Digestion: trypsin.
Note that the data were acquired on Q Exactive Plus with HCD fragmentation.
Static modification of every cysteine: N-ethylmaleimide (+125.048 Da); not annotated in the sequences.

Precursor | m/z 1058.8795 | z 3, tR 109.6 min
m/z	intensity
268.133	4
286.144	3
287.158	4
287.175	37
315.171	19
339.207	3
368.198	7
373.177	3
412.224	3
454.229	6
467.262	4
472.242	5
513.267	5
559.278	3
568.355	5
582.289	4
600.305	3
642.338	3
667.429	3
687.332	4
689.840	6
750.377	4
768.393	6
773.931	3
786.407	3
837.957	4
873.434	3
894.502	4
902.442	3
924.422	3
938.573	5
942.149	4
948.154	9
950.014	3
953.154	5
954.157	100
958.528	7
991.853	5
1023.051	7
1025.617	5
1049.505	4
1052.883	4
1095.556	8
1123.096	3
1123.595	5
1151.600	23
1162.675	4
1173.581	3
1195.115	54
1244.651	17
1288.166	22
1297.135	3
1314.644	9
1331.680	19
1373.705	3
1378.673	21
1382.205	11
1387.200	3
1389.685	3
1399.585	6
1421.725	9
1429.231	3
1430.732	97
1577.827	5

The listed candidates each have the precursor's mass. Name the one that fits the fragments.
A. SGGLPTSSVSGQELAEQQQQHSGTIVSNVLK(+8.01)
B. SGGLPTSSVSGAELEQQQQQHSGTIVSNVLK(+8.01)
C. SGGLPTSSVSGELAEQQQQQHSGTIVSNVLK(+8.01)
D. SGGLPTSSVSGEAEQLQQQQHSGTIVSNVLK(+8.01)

Which one? D, SGGLPTSSVSGEAEQLQQQQHSGTIVSNVLK(+8.01). Matched b and y ions per candidate: 22 for A, 23 for B, 22 for C and 25 for D.

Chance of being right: 99%
Fragment ions: b4 315.171, b5 412.224, int. PTSSV 472.242, b6 513.267, int. PTSSVS 559.278, y5 568.355, b7-18 582.289, b7 600.305, y6 667.429, b8 687.332, b9-18 768.393, y14^2+ 773.931, b9 786.407, y15^2+ 837.957, b10 873.434, y16^2+ 894.502, y9 938.573, y17-17^2+ 950.014, y17^2+ 958.528, y28^3+ 991.853, y18^2+ 1023.051, y10 1025.617, precursor-18^3+ 1052.883, y20^2+ 1123.096, y20^2+ iso1 1123.595, y21^2+ 1151.600, y11 1162.675, y22^2+ 1195.115, y23^2+ 1244.651, y24^2+ 1288.166, y25^2+ 1331.680, y26-17^2+ 1373.705, y26^2+ 1382.205, y27-18^2+ 1421.725, y27^2+ 1430.732